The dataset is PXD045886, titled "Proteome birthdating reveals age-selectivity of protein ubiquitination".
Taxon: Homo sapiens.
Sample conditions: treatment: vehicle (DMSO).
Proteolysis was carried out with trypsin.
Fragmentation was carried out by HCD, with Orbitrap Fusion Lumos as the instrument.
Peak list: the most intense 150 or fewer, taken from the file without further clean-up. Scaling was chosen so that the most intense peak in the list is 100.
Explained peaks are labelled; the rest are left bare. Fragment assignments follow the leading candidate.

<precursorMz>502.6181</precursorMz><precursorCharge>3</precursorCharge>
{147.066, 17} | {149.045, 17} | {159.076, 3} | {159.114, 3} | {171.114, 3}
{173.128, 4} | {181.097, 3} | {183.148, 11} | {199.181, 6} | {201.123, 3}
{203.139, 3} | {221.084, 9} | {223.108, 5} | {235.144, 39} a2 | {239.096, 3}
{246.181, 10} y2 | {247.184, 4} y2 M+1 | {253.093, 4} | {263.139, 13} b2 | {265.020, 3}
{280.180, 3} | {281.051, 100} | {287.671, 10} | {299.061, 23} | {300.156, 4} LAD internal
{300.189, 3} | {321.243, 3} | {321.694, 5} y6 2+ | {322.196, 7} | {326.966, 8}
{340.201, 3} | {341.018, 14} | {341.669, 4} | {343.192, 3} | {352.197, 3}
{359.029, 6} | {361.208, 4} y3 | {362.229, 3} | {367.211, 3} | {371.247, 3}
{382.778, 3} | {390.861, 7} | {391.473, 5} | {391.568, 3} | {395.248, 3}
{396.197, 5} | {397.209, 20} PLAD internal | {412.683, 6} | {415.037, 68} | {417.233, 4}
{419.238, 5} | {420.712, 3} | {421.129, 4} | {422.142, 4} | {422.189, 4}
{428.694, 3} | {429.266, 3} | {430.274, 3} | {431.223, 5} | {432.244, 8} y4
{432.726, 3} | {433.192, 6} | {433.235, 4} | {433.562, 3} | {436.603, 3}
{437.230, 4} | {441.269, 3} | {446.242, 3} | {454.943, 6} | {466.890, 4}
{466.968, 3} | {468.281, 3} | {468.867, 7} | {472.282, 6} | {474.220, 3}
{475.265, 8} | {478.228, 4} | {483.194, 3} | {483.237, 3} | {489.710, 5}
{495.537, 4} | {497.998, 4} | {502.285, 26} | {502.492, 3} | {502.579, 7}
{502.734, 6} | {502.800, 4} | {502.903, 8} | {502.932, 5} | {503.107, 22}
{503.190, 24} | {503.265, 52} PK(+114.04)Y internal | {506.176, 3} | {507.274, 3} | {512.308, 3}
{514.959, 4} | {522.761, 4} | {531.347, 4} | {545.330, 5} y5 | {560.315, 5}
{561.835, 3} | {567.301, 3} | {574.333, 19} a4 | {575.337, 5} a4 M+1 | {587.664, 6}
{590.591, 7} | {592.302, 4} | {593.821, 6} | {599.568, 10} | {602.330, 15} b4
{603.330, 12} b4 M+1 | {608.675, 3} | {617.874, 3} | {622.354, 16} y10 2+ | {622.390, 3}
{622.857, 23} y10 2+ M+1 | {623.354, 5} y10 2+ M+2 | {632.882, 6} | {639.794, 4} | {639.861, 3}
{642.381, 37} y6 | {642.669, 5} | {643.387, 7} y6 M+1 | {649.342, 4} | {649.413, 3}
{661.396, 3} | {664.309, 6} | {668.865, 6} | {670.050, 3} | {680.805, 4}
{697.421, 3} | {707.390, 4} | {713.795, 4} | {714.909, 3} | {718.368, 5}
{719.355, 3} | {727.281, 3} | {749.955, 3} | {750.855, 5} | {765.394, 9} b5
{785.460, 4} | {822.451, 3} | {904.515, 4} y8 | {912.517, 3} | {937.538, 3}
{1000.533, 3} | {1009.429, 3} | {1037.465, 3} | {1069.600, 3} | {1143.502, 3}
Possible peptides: {"YVPK(+114.04)YVPLADVK": "secure"}
Molecular formula: C72H112N16O19
Calculated mass: 1504.8290 Da
Cleavages seen: 8 of 11
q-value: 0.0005
From protein: Lamina-associated polypeptide 2, isoforms beta/gamma (TMPO, P42167)
Residues: 390-401
Taxon: Homo sapiens
Precursor neutral mass: 1504.832 Da
Residues whose order the peaks leave open: Y1-V2, P3-K4, V11-K12